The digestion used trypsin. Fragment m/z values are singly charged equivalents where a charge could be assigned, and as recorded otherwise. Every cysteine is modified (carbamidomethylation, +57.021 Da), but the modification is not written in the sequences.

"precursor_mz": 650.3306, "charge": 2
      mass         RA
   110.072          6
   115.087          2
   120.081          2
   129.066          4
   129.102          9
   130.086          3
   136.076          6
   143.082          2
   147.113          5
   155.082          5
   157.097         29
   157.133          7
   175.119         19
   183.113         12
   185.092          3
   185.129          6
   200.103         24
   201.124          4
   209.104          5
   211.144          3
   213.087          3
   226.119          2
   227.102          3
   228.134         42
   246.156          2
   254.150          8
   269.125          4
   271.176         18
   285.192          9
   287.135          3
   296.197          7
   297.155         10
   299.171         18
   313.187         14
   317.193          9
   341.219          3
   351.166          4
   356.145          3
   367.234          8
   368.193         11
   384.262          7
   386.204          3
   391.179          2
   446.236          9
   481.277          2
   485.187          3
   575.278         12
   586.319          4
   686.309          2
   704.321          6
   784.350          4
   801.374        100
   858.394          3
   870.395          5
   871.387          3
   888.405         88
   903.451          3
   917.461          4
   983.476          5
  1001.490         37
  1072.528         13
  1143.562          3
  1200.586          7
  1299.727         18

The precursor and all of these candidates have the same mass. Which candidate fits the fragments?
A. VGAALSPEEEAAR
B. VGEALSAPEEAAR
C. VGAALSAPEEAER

A fits best. Count the b and y ions that match: 16 for A, 9 for B and 10 for C.

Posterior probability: 0.99
Peak identities:
115.087 int. AA-CO
129.066 int. GA
129.102 a2
143.082 int. AA
157.097 b2
157.133 int. AL-CO
175.119 y1
183.113 int. LS-H2O
185.092 int. SP
185.129 int. AL
200.103 int. GAA
201.124 int. LS
227.102 int. PE
228.134 b3
246.156 y2
271.176 a4
299.171 b4
313.187 int. GAAL
317.193 y3
356.145 int. PEE
446.236 y4
481.277 b6-H2O
485.187 int. PEEE
575.278 y5
686.309 y6-H2O
704.321 y6
784.350 y7-NH3
801.374 y7
870.395 y8-H2O
871.387 y8-NH3
888.405 y8
983.476 b10
1001.490 y9
1072.528 y10
1143.562 y11
1200.586 y12